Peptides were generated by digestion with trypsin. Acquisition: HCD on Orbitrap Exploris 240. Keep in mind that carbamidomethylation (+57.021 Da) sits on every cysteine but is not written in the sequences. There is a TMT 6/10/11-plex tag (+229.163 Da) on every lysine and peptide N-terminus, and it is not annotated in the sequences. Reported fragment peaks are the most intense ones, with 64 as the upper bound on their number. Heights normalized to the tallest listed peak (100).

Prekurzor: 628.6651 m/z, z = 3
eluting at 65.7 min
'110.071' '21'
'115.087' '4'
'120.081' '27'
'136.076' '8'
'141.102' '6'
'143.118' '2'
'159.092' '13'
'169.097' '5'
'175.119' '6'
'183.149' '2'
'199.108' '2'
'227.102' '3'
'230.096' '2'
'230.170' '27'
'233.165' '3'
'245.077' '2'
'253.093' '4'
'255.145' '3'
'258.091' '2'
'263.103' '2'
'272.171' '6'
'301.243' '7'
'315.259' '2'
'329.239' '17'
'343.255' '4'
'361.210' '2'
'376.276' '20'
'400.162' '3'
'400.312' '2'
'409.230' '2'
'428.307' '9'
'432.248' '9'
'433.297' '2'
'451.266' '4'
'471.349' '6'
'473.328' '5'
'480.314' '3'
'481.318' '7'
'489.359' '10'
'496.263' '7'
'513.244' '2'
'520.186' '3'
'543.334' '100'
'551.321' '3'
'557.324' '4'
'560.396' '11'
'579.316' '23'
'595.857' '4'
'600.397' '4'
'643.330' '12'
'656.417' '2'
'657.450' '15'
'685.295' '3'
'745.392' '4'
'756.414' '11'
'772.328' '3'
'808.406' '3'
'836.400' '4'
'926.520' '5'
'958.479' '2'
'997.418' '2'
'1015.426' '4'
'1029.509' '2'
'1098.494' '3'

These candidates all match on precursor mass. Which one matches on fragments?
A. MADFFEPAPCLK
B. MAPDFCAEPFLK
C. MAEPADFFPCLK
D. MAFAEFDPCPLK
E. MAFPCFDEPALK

E fits best. b and y ion matches: 4 for A, 4 for B, 4 for C, 5 for D and 10 for E.

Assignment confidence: very strong, 99%
Peak identities: 120.081 [imm. F], 230.170 [whole tag], 361.210 [b1], 376.276 [y1], 432.248 [b2], 451.266 [y6++], 471.349 [y2-H2O], 489.359 [y2], 520.186 [int. PCFD], 551.321 [a3], 560.396 [y3], 579.316 [b3], 657.450 [y4], 808.406 [a5], 836.400 [b5], 1098.494 [b7]